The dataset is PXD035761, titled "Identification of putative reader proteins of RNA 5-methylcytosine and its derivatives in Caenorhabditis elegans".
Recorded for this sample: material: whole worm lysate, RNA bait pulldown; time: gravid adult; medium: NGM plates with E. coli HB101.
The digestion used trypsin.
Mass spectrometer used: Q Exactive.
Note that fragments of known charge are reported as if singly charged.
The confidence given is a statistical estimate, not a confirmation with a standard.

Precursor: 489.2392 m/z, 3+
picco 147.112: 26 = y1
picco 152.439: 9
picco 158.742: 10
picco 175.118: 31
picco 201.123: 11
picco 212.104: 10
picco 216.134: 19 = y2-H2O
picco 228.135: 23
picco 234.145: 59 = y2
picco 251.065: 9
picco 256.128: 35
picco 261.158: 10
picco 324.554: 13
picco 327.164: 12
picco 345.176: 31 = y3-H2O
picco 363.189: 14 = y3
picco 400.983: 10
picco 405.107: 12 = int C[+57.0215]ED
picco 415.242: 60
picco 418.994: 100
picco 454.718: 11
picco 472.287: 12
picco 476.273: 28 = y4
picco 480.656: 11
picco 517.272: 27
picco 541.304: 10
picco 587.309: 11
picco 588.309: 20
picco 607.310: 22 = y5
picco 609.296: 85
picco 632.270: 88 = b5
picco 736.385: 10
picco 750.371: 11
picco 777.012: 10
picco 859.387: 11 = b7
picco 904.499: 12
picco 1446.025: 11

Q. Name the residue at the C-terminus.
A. Lysine [K].

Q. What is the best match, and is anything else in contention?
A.
- KVC[+57.0215]EDLNMLESK, 99%